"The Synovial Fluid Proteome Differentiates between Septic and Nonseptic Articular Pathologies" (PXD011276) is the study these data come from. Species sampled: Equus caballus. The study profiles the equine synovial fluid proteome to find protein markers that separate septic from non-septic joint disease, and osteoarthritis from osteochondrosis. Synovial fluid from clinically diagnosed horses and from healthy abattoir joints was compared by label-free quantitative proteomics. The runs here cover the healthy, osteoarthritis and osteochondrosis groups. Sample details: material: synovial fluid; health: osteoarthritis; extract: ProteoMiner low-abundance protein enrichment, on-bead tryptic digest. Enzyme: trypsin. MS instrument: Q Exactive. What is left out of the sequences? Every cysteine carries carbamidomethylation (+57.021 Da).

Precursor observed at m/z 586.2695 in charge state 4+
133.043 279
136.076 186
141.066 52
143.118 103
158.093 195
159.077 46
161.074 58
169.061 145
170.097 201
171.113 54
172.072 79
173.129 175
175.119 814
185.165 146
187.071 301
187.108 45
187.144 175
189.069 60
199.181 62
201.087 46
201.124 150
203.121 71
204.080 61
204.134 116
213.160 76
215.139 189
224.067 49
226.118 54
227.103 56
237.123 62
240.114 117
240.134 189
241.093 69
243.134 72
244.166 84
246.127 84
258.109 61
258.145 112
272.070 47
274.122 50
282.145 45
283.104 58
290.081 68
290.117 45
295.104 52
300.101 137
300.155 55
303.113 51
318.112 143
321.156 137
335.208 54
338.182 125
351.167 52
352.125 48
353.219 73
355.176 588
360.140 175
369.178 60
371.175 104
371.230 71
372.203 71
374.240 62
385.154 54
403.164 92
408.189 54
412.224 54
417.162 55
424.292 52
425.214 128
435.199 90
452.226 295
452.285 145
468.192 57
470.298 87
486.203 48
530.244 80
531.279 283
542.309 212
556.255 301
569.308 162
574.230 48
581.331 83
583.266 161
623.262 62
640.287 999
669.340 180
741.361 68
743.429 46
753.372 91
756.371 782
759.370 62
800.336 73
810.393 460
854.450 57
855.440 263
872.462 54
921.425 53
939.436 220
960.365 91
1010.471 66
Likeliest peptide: EKLVECLEGNCAEGLGMNYR (confident)
Monoisotopic mass: 2341.0501 Da | Precursor error: -0.5 ppm | Matched intensity: 42% | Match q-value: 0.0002
Explained peaks: imm(C(cam)) at 133.04; imm(Y) at 136.08; y1-NH3 at 158.09; y1 at 175.12; b2-H2O at 240.13; AEG internal at 258.11; b2 at 258.15; LEG-H2O internal at 282.15; LEG internal at 300.16; GMN internal at 303.11; y2-NH3 at 321.16; y2 at 338.18; b3-H2O at 353.22; b3 at 371.23; ECL-H2O internal at 385.15; ECL internal at 403.16; y3-NH3 at 435.20; y3 at 452.23; b4-H2O at 452.29; b4 at 470.30; b5-H2O at 581.33; y4 at 583.27; y5-NH3 at 623.26; y5 at 640.29; b6-H2O at 741.36; y6 at 753.37; b6 at 759.37; y7 at 810.39; b7-H2O at 854.45; b7 at 872.46; y8-H2O at 921.43; y8 at 939.44; y9 at 1010.47